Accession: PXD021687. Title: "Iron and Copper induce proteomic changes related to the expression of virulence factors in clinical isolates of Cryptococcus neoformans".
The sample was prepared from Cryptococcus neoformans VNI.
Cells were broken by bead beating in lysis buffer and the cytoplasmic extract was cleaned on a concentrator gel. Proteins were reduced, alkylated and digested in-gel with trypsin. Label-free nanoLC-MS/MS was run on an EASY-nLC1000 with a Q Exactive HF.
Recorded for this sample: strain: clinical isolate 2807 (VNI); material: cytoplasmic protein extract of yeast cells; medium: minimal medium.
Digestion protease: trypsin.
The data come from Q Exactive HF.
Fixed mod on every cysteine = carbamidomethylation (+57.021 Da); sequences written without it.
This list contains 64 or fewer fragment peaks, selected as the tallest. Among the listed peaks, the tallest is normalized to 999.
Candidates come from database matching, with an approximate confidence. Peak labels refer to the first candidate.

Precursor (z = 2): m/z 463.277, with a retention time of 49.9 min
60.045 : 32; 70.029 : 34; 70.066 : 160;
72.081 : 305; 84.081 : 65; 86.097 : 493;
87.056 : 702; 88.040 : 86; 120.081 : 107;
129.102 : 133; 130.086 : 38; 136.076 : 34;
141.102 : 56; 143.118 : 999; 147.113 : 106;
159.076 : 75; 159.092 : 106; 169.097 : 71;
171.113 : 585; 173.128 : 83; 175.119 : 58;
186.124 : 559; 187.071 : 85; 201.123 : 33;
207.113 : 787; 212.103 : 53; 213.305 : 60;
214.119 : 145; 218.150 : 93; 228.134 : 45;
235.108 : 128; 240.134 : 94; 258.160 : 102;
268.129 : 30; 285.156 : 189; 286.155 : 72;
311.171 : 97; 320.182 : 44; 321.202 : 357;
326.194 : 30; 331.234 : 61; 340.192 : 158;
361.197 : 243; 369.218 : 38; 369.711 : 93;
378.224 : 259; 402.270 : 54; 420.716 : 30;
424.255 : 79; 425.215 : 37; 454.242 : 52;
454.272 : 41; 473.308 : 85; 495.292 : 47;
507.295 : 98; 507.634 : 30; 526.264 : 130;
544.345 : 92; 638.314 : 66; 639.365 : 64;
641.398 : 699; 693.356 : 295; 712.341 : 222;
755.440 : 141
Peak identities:
147.113  y1 +K
218.150  y2 +A
331.234  y3 +I
402.270  y4 +A
473.308  y5 +A
544.345  y6 +A
641.398  y7 +P
321.202  y7++
755.440  y8 +N
378.224  y8++
171.113  b2 +GL
285.156  b3 +N
129.102  y1-H2O
130.086  y1-NH3
201.123  y2-NH3
369.711  y8-NH3++
268.129  b3-NH3
143.118  a2
454.272  precursor-H2O++
141.102  internal PA-CO
169.097  internal PA
212.103  internal NP
214.119  internal AAA
228.134  internal LN
240.134  internal PAA
311.171  internal PAAA
424.255  internal PAAAI
495.292  internal PAAAIA
70.066  imm P
84.081  imm K-NH3
86.097  imm L/I
87.056  imm N
Rank 1: GLNPAAAIAK
Certainty: 0.99
Competing matches: n/a
Modifications: none; Chemical formula: C41H72N12O12; Intensity explained: 59%; Bond coverage: 8 of 9; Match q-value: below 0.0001; Protein match: Succinate dehydrogenase [ubiquinone] iron-sulfur subunit, mitochondrial (CNAG_03226, J9VST7); Species: Cryptococcus neoformans; Neutral mass: 924.539 Da